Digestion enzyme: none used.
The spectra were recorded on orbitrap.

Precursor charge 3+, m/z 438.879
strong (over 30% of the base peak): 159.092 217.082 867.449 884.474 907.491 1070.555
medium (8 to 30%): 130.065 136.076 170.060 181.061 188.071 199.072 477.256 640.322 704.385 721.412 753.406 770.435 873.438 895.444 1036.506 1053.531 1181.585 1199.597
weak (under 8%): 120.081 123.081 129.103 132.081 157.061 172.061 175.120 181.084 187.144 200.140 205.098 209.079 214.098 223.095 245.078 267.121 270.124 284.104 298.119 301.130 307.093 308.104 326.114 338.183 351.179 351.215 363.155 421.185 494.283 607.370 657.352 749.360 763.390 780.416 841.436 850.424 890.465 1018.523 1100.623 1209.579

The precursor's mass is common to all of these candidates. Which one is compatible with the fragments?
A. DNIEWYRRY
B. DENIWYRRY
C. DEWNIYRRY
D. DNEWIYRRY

Answer: C (DEWNIYRRY). b and y ions that find a matching peak: 4 for A, 6 for B, 8 for C and 5 for D.

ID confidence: 99%
What each peak is: 136.08 immonium Y | 159.09 immonium W | 217.08 a2+ | 245.08 b2+ | 301.13 int. WN | 338.18 y2+ | 477.26 y3-NH3+ | 494.28 y3+ | 640.32 y4-NH3+ | 657.35 y4+ | 753.41 y5-NH3+ | 770.44 y5+ | 867.45 y6-NH3+ | 884.47 y6+ | 1053.53 y7-NH3+ | 1070.56 y7+ | 1181.59 y8-H2O+ | 1199.60 y8+